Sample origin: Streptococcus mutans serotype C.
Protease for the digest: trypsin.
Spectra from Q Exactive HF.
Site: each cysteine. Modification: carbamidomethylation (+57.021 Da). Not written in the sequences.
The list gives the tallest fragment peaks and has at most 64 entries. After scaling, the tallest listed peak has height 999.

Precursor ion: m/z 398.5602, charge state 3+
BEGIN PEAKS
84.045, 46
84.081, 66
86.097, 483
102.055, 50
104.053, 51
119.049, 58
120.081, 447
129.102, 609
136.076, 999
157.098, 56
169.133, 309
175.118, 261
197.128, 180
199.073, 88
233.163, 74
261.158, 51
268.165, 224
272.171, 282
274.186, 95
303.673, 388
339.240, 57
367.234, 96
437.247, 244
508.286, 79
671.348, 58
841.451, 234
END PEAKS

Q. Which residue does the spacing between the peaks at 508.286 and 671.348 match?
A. Peak-to-peak difference 163.062; matches tyrosine (Y), residue mass 163.063.

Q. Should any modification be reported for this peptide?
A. No, none.

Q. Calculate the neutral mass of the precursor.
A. 1192.659 Da, which is the difference m/z − 1.00728 multiplied by 3.

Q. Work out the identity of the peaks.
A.
m/z 175.118: y1
m/z 274.186: y2
m/z 437.247: y3
m/z 508.286: y4
m/z 671.348: y5
m/z 841.451: y7
m/z 157.098: b2
m/z 129.102: a2
m/z 169.133: VP-CO internal
m/z 197.128: VP internal
m/z 268.165: PVA internal
m/z 367.234: VPVA internal
m/z 136.076: imm. Y

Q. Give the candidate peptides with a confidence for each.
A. GVPVAVYAYVR - 0.99

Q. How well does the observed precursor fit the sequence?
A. Since the calculated m/z is 398.5608, the error works out to -1.4 ppm.